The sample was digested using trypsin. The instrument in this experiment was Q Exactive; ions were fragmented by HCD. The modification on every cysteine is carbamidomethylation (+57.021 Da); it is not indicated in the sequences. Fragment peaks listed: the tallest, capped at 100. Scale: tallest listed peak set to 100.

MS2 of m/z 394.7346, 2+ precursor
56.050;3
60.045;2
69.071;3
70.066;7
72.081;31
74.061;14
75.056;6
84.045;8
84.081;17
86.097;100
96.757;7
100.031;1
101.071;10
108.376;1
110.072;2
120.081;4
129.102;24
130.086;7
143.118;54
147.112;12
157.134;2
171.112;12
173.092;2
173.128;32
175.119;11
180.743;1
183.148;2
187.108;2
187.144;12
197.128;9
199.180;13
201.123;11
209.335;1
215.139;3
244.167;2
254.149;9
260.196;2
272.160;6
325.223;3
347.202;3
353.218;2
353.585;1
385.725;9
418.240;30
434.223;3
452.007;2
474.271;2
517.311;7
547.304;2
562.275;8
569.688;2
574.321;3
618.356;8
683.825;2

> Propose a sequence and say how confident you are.
GITVATAR
Estimated confidence: high, 98%
Runners-up: none in contention

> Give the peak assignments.
* 175.119 = y1
* 347.202 = y3
* 418.240 = y4
* 517.311 = y5
* 618.356 = y6
* 171.112 = b2
* 272.160 = b3
* 254.149 = b3-18
* 353.218 = b4-18
* 143.118 = a2
* 244.167 = a3
* 385.725 = precursor-18^2+
* 173.092 = AT internal
* 173.128 = TV-28 internal
* 187.144 = IT-28 internal
* 197.128 = IT-18 internal
* 201.123 = TV internal
* 215.139 = IT internal
* 72.081 = V immonium
* 74.061 = T immonium
* 86.097 = L/I immonium

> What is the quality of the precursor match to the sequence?
The calculated m/z is 394.7349, so the error is -0.7 ppm.

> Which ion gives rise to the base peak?
The peak at m/z 86.097 is assigned to L/I immonium, which represents the immonium ion of leucine or isoleucine.

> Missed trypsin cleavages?
Zero missed sites.